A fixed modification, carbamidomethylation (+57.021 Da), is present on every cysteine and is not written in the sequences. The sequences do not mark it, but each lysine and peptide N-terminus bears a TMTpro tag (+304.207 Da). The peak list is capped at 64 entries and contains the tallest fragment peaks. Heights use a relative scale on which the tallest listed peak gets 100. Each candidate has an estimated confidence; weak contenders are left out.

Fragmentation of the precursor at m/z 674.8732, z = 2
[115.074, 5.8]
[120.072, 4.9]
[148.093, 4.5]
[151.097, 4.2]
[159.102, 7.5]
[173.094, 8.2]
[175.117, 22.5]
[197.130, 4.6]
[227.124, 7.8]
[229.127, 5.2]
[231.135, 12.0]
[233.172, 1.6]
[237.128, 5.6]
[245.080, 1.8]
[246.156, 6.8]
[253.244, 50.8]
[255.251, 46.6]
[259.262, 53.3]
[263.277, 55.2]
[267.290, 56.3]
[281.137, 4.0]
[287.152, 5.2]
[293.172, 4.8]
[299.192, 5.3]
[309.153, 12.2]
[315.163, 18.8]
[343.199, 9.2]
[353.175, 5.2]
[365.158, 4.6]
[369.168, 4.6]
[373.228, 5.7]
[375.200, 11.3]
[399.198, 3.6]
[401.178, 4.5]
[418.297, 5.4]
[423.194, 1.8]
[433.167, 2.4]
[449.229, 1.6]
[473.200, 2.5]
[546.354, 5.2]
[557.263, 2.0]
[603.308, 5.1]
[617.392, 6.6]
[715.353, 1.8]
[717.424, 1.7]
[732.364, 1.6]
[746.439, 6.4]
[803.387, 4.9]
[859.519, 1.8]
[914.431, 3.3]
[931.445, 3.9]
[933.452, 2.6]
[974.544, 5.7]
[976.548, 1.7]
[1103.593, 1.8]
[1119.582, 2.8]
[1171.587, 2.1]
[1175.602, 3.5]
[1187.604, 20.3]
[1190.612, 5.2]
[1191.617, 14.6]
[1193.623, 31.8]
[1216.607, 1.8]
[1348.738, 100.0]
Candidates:
  LQAELDEAR (prob. 90%)
Elemental formula: C51[13C]7H98N14[15N]2O20 | Monoisotopic mass: 1347.7319 Da | Share of listed intensity explained: 27% | Backbone bonds with an ion: 8 of 8 | Neutral mass: 1347.732 Da
Fragment annotation:
- y1+, 175.117
- y2-NH3+, 229.127
- y2+, 246.156
- y3+, 375.200
- b1+, 418.297
- y4-NH3+, 473.200
- b2+, 546.354
- y5+, 603.308
- b3+, 617.392
- b4+, 746.439
- y7+, 803.387
- b5+, 859.519
- y8+, 931.445
- b6+, 974.544
- b7+, 1103.593
- precursor+, 1348.738

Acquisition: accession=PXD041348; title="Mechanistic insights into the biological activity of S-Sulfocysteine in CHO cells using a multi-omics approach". Sample species: Cricetulus griseus. Sample details: run type: fraction series; strain: CHO-K1 GS; material: cells; extract: tryptic peptides, high pH reversed-phase fraction; fraction: fraction 1. Proteins were cut into peptides with trypsin. Spectra from timsTOF Pro.